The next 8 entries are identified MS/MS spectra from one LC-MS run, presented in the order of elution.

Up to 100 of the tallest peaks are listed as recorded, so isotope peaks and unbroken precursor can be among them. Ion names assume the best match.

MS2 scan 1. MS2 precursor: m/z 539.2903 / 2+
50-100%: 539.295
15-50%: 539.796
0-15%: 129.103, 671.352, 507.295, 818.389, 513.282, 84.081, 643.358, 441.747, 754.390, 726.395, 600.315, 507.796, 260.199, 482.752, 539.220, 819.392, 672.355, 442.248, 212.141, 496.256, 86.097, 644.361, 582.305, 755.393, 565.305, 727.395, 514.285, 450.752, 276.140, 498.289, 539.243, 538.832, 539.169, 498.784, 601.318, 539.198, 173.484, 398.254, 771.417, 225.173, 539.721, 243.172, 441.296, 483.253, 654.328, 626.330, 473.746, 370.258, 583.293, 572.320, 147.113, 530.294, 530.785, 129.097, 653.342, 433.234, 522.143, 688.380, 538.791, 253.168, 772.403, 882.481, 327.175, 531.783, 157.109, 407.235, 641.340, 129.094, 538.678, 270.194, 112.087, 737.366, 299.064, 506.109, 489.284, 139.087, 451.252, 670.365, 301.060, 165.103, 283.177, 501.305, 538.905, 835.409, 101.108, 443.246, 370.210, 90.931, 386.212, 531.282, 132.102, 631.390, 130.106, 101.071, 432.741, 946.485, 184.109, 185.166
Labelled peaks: 84.081 (imm K-NH3); 86.097 (imm L/I); 101.071 (imm Q); 101.108 (imm K); 112.087 (imm R-NH3); 132.102 (y1); 243.172 (y2-NH3); 253.168 (b2-NH3); 260.199 (y2); 270.194 (b2); 327.175 (b6-H2O^2); 370.258 (a3); 398.254 (b3); 407.235 (y3); 473.746 (b8^2); 496.256 (b4-NH3); 501.305 (y5-CH4SO); 507.295 (parent-CH4SO^2); 507.796 (parent-CH4SO^2+i); 513.282 (b4); 514.285 (b4+i); 530.294 (parent-H2O^2); 530.785 (parent-NH3^2); 531.282 (parent-NH3^2+i); 539.295 (parent^2); 539.796 (parent^2+i); 565.305 (y5); 572.320 (a5); 582.305 (b5-H2O); 583.293 (b5-NH3); 600.315 (b5); 601.318 (b5+i); 643.358 (a6); 644.361 (a6+i); 653.342 (b6-H2O); 654.328 (b6-NH3); 671.352 (b6); 672.355 (b6+i); 754.390 (b7-CH4SO); 755.393 (b7-CH4SO+i); 818.389 (b7); 819.392 (b7+i); 882.481 (b8-CH4SO); 946.485 (b8)
Best hit: RLQDSAM(ox)KL
Conf.: high
Intensity explained: 79%

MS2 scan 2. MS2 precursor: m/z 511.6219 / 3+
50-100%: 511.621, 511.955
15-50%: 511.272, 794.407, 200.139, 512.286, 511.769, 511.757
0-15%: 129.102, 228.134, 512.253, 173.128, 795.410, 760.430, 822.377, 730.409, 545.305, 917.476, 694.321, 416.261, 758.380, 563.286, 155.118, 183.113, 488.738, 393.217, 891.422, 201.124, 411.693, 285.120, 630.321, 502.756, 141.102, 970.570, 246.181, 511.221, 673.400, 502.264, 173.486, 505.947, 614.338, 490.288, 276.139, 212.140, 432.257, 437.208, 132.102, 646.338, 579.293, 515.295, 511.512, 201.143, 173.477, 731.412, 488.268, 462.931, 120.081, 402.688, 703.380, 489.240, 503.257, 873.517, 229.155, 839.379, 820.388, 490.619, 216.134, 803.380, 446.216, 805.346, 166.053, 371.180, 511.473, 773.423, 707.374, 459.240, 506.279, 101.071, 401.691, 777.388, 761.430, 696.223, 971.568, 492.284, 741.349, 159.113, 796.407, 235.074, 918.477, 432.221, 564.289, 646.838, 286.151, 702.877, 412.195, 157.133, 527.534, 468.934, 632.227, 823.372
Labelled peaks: 101.071 (imm Q); 286.151 (y2-NH3); 416.261 (y3); 490.288 (parent-CH4SO^3); 490.619 (parent-CH4SO^3+i); 505.947 (parent-NH3^3); 506.279 (parent-NH3^3+i); 511.621 (parent^3); 511.955 (parent^3+i); 512.286 (parent^3+2i); 545.305 (y4); 563.286 (b5); 564.289 (b5+i); 614.338 (y11-CH4SO^2); 646.338 (y11^2); 646.838 (y11^2+i); 673.400 (y5); 702.877 (y12^2); 703.380 (y12^2+i); 760.430 (y6); 761.430 (y6+i); 773.423 (b7); 873.517 (y7); 970.570 (y8); 971.568 (y8+i)
Best hit: KIM(ox)SSPLSKELRQ
Conf.: fairly high
Intensity explained: 41%
Probable second peptide in the scan: SLQDM(ox)ASRV (2+, m/z 511.75): 201.124 (b2); 432.257 (y4); 579.293 (y5); 694.321 (y6); 822.377 (y7)

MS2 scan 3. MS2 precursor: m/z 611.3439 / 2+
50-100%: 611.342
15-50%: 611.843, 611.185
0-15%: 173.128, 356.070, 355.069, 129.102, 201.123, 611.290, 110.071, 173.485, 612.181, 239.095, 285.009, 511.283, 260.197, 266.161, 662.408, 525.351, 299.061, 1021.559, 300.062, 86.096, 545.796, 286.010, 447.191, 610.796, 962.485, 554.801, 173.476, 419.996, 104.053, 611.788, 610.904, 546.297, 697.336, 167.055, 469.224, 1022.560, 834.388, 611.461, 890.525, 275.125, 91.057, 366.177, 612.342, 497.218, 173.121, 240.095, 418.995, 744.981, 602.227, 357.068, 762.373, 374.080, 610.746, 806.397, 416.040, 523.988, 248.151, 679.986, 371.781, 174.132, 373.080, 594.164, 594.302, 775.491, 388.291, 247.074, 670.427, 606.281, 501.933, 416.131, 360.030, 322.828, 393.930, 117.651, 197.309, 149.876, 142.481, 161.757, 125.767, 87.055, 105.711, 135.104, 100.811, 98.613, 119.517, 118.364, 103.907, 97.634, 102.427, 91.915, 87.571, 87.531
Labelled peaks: 86.096 (imm L/I); 104.053 (imm M); 110.071 (imm H); 173.128 (a2); 174.132 (a2+i); 201.123 (b2); 260.197 (y2); 366.177 (int(DIH)); 388.291 (y3); 447.191 (b4); 497.218 (int(MDIH)); 511.283 (y8^2); 525.351 (y4); 545.796 (b9^2); 546.297 (b9^2+i); 611.342 (parent^2); 611.843 (parent^2+i); 612.342 (parent^2+2i); 662.408 (y5); 697.336 (b6); 775.491 (y6); 806.397 (a7); 834.388 (b7); 890.525 (y7); 962.485 (b8); 1021.559 (y8); 1022.560 (y8+i)
Best hit: SLMDIHHKKL
Conf.: high
Intensity explained: 60%

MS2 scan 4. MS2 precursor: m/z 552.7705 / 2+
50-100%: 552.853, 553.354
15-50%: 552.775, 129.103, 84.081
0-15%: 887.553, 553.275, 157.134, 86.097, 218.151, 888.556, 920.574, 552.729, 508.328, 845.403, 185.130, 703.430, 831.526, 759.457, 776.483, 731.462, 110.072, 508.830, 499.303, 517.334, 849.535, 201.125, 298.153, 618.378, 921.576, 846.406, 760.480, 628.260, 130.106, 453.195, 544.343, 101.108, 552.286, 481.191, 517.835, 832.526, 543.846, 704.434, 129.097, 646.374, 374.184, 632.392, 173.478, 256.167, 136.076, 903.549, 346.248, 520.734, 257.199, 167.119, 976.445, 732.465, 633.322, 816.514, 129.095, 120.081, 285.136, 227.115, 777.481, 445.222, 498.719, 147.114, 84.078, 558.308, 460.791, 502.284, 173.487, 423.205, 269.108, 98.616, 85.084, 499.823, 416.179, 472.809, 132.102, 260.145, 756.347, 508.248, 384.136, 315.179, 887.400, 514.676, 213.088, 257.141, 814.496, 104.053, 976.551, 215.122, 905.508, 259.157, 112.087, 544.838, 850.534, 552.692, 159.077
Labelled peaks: 84.081 (imm K-NH3); 85.084 (imm K-NH3+i); 101.108 (a1); 104.053 (imm M); 110.072 (imm H); 120.081 (imm F); 201.125 (y2-NH3); 218.151 (y2); 260.145 (b2); 423.205 (y7^2); 502.284 (y4); 508.248 (b8^2); 552.775 (parent^2); 553.275 (parent^2+i); 633.322 (y5); 845.403 (y7); 846.406 (y7+i); 887.400 (b7); 976.445 (y8)
Best hit: KMPDMHFKA
Conf.: fairly high
Intensity explained: 20%
Probable second peptide in the scan: ALASRFLKKA (2+, m/z 552.85): 185.130 (b2); 256.167 (b3); 346.248 (y3); 499.303 (b5); 646.374 (b6); 759.457 (b7); 849.535 (y7); 887.553 (b8); 920.574 (y8)

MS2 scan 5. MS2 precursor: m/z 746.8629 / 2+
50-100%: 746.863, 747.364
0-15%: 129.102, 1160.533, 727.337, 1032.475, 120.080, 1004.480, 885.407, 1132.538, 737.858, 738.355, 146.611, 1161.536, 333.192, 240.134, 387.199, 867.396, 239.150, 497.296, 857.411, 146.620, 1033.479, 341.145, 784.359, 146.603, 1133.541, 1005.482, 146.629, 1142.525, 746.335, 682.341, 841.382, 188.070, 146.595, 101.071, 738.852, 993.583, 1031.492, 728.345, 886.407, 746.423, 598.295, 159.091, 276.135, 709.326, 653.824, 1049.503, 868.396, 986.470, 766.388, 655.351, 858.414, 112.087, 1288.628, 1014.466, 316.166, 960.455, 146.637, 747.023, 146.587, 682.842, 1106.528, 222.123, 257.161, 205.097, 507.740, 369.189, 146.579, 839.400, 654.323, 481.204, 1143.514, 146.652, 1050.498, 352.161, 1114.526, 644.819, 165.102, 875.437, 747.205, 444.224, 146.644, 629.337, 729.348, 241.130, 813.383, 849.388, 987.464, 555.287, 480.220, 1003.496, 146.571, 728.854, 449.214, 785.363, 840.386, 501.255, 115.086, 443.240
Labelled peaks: 101.071 (imm Q); 112.087 (imm R-NH3); 120.080 (imm F); 159.091 (imm W); 205.097 (y1); 257.161 (int(QK)); 276.135 (int(FQ)); 316.166 (y2-NH3); 333.192 (y2); 341.145 (int(PAGD)); 369.189 (b3-H2O); 387.199 (b3); 443.240 (y3-H2O); 444.224 (y3-NH3); 507.740 (b10-H2O^2); 555.287 (b5); 644.819 (b12^2); 682.341 (y12^2); 682.842 (y12^2+i); 709.326 (b7-H2O); 727.337 (b7); 728.345 (b7+i); 729.348 (b7+2i); 737.858 (parent-H2O^2); 738.355 (parent-H2O^2+i); 738.852 (parent-H2O^2+2i); 746.863 (parent^2); 747.364 (parent^2+i); 766.388 (y6); 784.359 (b8); 785.363 (b8+i); 857.411 (a9); 858.414 (a9+i); 867.396 (b9-H2O); 868.396 (b9-H2O+i); 885.407 (b9); 886.407 (b9+i); 1004.480 (a10); 1005.482 (a10+i); 1014.466 (b10-H2O); 1032.475 (b10); 1033.479 (b10+i); 1106.528 (y10); 1132.538 (a11); 1133.541 (a11+i); 1142.525 (b11-H2O); 1143.514 (b11-NH3); 1160.533 (b11); 1161.536 (b11+i); 1288.628 (b12)
Best hit: ETRPAGDGTFQKW
Conf.: high
Intensity explained: 83%

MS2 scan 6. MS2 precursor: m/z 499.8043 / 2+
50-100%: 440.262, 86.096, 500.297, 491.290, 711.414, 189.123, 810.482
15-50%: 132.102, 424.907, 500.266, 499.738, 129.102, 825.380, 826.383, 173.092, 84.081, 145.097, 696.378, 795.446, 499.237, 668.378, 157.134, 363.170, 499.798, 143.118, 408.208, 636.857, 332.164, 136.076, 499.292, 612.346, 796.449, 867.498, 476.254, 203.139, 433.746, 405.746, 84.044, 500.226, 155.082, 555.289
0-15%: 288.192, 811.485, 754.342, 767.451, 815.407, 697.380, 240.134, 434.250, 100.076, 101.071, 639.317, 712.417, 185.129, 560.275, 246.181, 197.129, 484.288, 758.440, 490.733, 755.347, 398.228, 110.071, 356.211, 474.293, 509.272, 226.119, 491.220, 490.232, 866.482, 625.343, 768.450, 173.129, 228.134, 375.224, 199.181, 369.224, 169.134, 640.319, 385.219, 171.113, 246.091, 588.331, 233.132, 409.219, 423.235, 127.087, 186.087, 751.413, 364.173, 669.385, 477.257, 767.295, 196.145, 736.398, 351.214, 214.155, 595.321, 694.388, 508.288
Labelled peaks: 84.044 (imm Q-NH3); 84.081 (imm K-NH3); 86.096 (imm L/I); 101.071 (imm Q); 132.102 (y1); 171.113 (y2-H2O); 189.123 (y2); 240.134 (b2-NH3); 288.192 (y3); 356.211 (b6^2); 385.219 (b3); 405.746 (b7^2); 484.288 (b4); 491.290 (parent-NH3^2); 595.321 (b5-NH3); 612.346 (b5); 694.388 (b6-NH3); 711.414 (b6); 712.417 (b6+i); 810.482 (b7); 811.485 (b7+i); 867.498 (b8)
Best hit: KQQVQVVGL
Conf.: high
Intensity explained: 30%

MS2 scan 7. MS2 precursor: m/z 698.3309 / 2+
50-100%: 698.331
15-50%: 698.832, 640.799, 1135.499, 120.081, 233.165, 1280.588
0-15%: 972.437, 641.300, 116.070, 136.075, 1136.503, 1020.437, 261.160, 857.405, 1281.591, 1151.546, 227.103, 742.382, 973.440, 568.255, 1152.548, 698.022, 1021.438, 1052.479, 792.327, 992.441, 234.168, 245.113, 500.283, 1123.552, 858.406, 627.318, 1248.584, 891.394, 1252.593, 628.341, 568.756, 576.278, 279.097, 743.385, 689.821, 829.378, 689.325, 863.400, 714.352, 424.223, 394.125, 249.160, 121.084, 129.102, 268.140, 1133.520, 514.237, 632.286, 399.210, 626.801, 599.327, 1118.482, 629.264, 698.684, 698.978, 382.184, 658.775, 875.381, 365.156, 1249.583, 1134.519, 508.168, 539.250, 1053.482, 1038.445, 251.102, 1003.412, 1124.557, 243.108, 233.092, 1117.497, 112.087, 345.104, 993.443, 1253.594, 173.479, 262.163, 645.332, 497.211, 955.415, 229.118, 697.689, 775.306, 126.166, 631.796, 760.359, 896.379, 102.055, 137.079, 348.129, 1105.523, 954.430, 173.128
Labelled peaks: 102.055 (imm E); 112.087 (imm R-NH3); 116.070 (y1); 120.081 (imm F); 121.084 (imm F+i); 136.075 (imm Y); 137.079 (imm Y+i); 227.103 (y2-H2O); 229.118 (int(VE)); 233.165 (a2); 234.168 (a2+i); 243.108 (int(NQ)); 245.113 (y2); 251.102 (int(YD-CO)); 261.160 (b2); 262.163 (b2+i); 279.097 (int(YD)); 345.104 (int(DDN)); 394.125 (int(YDD)); 399.210 (int(NQR)); 424.223 (b3); 500.283 (y4); 508.168 (int(YDDN)); 514.237 (int(DNQR)); 539.250 (b4); 568.255 (y9^2); 568.756 (y9^2+i); 576.278 (b9^2); 628.341 (y5); 631.796 (b10-H2O^2); 632.286 (b10-NH3^2); 640.799 (b10^2); 641.300 (b10^2+i); 689.325 (parent-H2O^2); 689.821 (parent-NH3^2); 698.331 (parent^2); 698.832 (parent^2+i); 742.382 (y6); 743.385 (y6+i); 857.405 (y7); 858.406 (y7+i); 896.379 (b7); 954.430 (y8-H2O); 955.415 (y8-NH3); 972.437 (y8); 973.440 (y8+i); 1052.479 (b8); 1053.482 (b8+i); 1117.497 (y9-H2O); 1118.482 (y9-NH3); 1123.552 (a9); 1124.557 (a9+i); 1135.499 (y9); 1136.503 (y9+i); 1151.546 (b9); 1152.548 (b9+i); 1248.584 (y10); 1249.583 (y10+i); 1252.593 (a10); 1253.594 (a10+i); 1280.588 (b10); 1281.591 (b10+i)
Best hit: FLYDDNQRVEP
Conf.: high
Intensity explained: 89%

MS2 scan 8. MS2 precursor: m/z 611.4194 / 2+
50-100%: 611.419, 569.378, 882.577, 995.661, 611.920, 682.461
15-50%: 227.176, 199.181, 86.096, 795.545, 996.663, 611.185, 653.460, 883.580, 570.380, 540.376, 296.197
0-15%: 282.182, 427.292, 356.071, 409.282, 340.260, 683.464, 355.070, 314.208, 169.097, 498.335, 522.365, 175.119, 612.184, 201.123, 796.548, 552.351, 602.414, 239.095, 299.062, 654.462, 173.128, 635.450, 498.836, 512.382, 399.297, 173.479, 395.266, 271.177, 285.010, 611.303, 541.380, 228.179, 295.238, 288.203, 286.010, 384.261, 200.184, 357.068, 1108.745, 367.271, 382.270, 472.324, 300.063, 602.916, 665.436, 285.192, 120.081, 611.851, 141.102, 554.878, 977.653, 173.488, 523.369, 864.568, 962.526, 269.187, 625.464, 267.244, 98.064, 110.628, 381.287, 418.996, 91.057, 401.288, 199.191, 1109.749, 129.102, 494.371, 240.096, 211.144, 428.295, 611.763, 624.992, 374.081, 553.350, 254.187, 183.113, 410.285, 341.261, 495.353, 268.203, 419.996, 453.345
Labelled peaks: 86.096 (imm L/I); 141.102 (int(PA-CO)); 169.097 (int(PA)); 173.128 (int(LS-CO)); 175.119 (y1); 183.113 (int(LS-H2O)); 199.181 (a2); 200.184 (a2+i); 201.123 (int(LS)); 211.144 (int(LP)); 227.176 (b2); 228.179 (b2+i); 271.177 (y2-NH3); 282.182 (int(LPA)); 285.192 (y5^2); 288.203 (y2); 296.197 (int(LLS-H2O)); 314.208 (int(LLS)); 340.260 (b3); 341.261 (b3+i); 384.261 (y3-NH3); 395.266 (int(LLPA)); 399.297 (a4); 401.288 (y3); 409.282 (b4-H2O); 410.285 (b4-H2O+i); 427.292 (b4); 428.295 (b4+i); 472.324 (y4); 498.335 (y9^2); 498.836 (y9^2+i); 512.382 (a5); 522.365 (b5-H2O); 523.369 (b5-H2O+i); 540.376 (b5); 541.380 (b5+i); 552.351 (y5-NH3); 553.350 (y5-NH3+i); 554.878 (y10^2); 569.378 (y5); 570.380 (y5+i); 602.414 (parent-H2O^2); 602.916 (parent-H2O^2+i); 611.419 (parent^2); 611.920 (parent^2+i); 625.464 (a6); 635.450 (b6-H2O); 653.460 (b6); 654.462 (b6+i); 665.436 (y6-NH3); 682.461 (y6); 683.464 (y6+i); 795.545 (y7); 796.548 (y7+i); 864.568 (y8-H2O); 882.577 (y8); 883.580 (y8+i); 977.653 (y9-H2O); 995.661 (y9); 996.663 (y9+i); 1108.745 (y10); 1109.749 (y10+i)
Best hit: LLLSLLPALLR
Conf.: high
Intensity explained: 88%

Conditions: The analysed material came from Homo sapiens. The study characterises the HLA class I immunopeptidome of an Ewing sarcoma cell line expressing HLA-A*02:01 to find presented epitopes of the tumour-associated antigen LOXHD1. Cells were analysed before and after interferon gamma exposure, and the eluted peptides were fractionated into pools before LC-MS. Experimental condition: run type: fraction series; strain: SK-N-MC expressing HLA-A*02:01; material: cells; health: Ewing sarcoma; treatment: interferon gamma; dose: 100 IU/mL; time: 24 h; extract: HLA class I peptides (bb7.2 immunoprecipitation); fraction: 7. Protease treatment was omitted before the peptides were measured. Instrument used: Orbitrap Fusion. Fragmentation used: HCD.